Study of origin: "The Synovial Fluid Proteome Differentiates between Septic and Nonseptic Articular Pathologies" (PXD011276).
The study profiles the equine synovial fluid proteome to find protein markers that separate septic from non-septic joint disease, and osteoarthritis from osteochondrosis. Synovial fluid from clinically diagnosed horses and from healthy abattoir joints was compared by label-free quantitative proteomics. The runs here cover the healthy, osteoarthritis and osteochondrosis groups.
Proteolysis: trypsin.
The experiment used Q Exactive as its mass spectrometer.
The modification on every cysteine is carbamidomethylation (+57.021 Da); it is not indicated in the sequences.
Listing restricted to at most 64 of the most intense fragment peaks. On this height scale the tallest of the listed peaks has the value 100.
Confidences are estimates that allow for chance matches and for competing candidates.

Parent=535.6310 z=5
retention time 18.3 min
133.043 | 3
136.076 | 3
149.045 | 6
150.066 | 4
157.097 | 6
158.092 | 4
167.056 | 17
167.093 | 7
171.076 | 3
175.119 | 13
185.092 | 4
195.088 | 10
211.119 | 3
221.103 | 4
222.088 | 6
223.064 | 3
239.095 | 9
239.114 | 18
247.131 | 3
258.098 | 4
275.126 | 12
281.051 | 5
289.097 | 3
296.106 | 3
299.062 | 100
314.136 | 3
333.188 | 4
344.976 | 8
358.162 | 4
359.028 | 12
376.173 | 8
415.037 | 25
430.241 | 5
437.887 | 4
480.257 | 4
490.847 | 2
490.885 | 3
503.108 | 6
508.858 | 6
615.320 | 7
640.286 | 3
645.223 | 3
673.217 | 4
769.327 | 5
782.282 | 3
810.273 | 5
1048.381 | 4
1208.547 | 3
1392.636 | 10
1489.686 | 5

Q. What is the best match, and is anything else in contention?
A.
- THHHSCCQHPPSPARDECFASR, probability 99%

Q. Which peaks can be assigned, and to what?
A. 175.119 y1, 333.188 y3, 480.257 y4, 640.286 y5, 769.327 y6, 1208.547 y10, 1392.636 y12, 1489.686 y13, 239.114 b2, 376.173 b3, 1048.381 b8, 158.092 y1-NH3, 221.103 b2-H2O, 358.162 b3-H2O, 211.119 a2, 133.043 C(cam) immonium

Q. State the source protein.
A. Extracellular matrix protein 1 (ECM1, F6QYS3), residues 400 to 421.

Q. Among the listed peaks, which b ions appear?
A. b2, b3 and b8.